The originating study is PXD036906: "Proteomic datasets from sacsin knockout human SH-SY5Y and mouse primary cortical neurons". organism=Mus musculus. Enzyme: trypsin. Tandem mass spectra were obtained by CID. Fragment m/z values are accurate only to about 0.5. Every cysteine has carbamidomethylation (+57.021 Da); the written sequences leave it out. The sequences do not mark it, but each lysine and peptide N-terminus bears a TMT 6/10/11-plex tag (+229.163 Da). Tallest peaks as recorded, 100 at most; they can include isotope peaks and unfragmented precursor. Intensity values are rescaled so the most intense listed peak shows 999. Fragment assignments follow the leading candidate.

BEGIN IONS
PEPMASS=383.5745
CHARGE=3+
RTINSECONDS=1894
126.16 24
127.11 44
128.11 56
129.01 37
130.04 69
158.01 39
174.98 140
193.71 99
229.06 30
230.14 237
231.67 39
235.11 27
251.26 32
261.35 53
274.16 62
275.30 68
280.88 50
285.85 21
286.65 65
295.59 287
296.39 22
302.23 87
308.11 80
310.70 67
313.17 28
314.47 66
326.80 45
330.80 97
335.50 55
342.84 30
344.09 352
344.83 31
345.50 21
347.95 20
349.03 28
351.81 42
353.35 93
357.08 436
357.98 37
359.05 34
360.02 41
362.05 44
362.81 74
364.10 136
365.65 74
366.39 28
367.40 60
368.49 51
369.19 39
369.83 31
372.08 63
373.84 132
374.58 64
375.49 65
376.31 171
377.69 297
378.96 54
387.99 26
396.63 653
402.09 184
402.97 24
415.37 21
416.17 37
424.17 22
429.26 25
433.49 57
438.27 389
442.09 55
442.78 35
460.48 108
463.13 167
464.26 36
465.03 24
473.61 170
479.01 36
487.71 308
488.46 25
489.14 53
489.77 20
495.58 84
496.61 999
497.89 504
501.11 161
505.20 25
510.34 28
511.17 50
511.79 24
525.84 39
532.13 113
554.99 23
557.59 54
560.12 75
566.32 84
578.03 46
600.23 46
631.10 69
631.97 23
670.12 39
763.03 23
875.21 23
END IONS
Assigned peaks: 174.98 -> y1, 274.16 -> y2, 402.09 -> y3, 501.11 -> y4, 600.23 -> y5, 193.71 -> b1²⁺, 438.27 -> b5²⁺, 487.71 -> b6²⁺, 532.13 -> b2-NH3, 377.69 -> parent-H2O³⁺, 402.97 -> y3+i
Putative IDs: {"RYVVQVR": 0.99}
Modified residues: only the fixed ones
Precursor mass error: -1.0 ppm
Matched intensity: 19%
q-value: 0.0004
Residues the ladder does not order: none